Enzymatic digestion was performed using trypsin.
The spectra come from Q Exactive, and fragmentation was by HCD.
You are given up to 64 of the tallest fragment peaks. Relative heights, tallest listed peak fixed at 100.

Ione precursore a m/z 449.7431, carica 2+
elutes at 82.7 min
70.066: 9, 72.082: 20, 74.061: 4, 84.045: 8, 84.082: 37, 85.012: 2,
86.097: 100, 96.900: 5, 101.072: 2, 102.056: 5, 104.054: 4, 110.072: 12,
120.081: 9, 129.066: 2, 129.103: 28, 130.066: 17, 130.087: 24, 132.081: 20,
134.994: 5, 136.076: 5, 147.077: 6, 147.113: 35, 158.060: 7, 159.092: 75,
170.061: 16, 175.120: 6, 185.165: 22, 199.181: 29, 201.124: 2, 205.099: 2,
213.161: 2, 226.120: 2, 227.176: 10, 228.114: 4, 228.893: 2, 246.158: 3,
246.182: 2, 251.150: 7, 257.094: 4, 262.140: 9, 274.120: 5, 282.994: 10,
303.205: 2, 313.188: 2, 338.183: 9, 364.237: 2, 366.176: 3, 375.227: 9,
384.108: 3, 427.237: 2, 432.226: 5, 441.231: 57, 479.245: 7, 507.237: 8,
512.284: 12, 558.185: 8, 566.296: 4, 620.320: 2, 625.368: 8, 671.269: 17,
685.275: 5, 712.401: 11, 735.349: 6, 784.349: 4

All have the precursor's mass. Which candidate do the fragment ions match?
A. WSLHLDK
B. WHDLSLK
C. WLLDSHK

Option A. b and y ions that find a matching peak: 8 for A, 2 for B and 2 for C.

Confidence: 99%
Peaks accounted for: 84.082: immonium K-17, 86.097: immonium L/I, 110.072: immonium H, 129.103: y1-18, 130.087: y1-17, 147.113: y1, 159.092: immonium W, 201.124: internal-SL, 251.150: internal-LH, 262.140: y2, 274.120: b2, 313.188: y5^2, 338.183: internal-SLH, 364.237: internal-LHL, 366.176: internal-HLD, 375.227: y3, 441.231: precursor-17^2, 512.284: y4, 625.368: y5, 712.401: y6